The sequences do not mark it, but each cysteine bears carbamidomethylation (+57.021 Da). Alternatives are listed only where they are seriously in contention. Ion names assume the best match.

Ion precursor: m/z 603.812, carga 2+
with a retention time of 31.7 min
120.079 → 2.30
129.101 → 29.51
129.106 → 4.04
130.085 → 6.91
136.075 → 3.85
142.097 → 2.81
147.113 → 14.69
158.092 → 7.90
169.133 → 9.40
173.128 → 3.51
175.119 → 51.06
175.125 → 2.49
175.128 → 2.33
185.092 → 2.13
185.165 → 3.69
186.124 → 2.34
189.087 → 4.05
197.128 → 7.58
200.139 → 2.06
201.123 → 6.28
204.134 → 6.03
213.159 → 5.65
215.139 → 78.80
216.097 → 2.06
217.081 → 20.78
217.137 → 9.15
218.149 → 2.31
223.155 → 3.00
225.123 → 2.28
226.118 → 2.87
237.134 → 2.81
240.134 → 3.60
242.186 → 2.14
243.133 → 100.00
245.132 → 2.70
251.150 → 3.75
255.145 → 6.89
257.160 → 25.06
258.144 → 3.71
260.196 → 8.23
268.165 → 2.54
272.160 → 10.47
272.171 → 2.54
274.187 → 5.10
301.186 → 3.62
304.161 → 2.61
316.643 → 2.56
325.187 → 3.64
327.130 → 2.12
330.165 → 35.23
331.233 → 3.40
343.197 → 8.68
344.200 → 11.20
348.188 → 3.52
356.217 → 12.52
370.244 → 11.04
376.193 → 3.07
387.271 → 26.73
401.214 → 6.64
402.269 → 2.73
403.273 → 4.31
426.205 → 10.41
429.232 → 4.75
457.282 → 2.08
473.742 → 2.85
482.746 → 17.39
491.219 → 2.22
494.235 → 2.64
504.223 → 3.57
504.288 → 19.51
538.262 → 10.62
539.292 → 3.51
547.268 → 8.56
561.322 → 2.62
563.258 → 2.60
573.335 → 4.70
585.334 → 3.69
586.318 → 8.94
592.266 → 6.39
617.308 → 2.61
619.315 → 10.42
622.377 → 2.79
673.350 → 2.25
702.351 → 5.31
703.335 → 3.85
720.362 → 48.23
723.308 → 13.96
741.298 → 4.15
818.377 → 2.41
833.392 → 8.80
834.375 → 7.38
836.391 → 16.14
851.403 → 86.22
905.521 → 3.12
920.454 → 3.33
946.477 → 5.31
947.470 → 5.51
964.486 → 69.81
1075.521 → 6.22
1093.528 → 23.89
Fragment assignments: 129.101 is y1-H2O, 130.085 is y1-NH3, 147.113 is y1, 186.124 is y2-H2O, 189.087 is int TD-CO, 204.134 is y2, 215.139 is a2, 217.081 is int TD, 217.137 is int IM-CO, 225.123 is b2-H2O, 243.133 is b2, 245.132 is int IM, 348.188 is y4, 356.217 is b3, 426.205 is y8 2+, 473.742 is y9-H2O 2+, 482.746 is y9 2+, 504.223 is int MTDR, 504.288 is y5, 538.262 is y10-H2O 2+, 547.268 is y10 2+, 619.315 is y6, 702.351 is y7-H2O, 703.335 is b6, 720.362 is y7, 833.392 is y8-H2O, 834.375 is y8-NH3, 851.403 is y8, 946.477 is y9-H2O, 964.486 is y9, 1075.521 is y10-H2O, 1093.528 is y10
Rank 1: IEIMTDRGSGK (0.99)
Modifications: none
Molecular formula: C49H87N15O18S
Calculated monoisotopic mass: 1205.6074 Da
Matched intensity: 60%
Cleavages seen: 9 of 10
Precursor neutral mass: 1205.609 Da

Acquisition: Organism: Homo sapiens. Experimental condition: clinical group: histologically normal; time: fetal; material: liver; extract: basic reversed-phase peptide fractionation; method: basic reversed-phase fractionation, LTQ Orbitrap Elite; fraction: 23. Fragment ions were generated by HCD.